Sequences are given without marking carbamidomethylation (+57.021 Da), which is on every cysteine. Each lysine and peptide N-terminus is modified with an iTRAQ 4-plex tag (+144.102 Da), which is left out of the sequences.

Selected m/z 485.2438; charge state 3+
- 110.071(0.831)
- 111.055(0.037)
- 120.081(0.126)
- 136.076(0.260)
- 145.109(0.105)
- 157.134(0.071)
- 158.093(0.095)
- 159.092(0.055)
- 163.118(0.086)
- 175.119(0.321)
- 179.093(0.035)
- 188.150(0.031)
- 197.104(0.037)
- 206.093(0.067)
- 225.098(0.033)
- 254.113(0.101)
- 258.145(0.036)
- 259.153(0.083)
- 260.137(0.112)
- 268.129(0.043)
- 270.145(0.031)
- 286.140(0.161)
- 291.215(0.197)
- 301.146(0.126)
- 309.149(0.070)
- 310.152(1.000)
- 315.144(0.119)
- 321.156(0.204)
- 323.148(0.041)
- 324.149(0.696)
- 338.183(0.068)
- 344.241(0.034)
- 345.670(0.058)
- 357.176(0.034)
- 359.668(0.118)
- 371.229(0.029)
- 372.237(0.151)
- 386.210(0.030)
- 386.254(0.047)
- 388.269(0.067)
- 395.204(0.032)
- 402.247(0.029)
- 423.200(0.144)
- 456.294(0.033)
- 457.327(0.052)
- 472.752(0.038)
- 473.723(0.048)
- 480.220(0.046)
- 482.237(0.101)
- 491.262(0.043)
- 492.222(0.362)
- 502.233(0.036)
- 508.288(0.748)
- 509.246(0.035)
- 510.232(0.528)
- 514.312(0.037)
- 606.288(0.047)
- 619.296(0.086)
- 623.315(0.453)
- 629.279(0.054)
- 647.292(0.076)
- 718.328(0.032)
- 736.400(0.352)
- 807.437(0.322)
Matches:
  N[Deamidated]YSHALDGLYR (probable, 95%)
Calculated monoisotopic mass: 1452.7119 Da
Share of listed intensity explained: 70%
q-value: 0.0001
Observed mass: 1452.710 Da
Residues whose order the peaks leave open: none
Peak annotations: 110.071 immonium H, 136.076 immonium Y, 145.109 tag ion, 158.093 y1-NH3, 175.119 y1, 197.104 int SH-CO, 225.098 int SH, 260.137 b1, 286.140 int LDG, 315.144 b4-H2O^2, 321.156 y2-NH3, 324.149 b4^2, 338.183 y2, 357.176 int ALDG, 359.668 b5^2, 395.204 a2, 423.200 b2, 472.752 y8^2, 473.723 b7^2, 482.237 a3, 491.262 y4-NH3, 492.222 b3-H2O, 502.233 b8^2, 508.288 y4, 510.232 b3, 606.288 y5-NH3, 619.296 a4, 623.315 y5, 629.279 b4-H2O, 647.292 b4, 718.328 b5, 736.400 y6, 807.437 y7

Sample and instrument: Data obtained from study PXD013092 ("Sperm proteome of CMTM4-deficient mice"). Sample: Mus musculus. The sample: material: sperm; itraq mix: Cmtm4 knockout and wild type. Proteins were digested with trypsin. Acquisition was done on Q Exactive.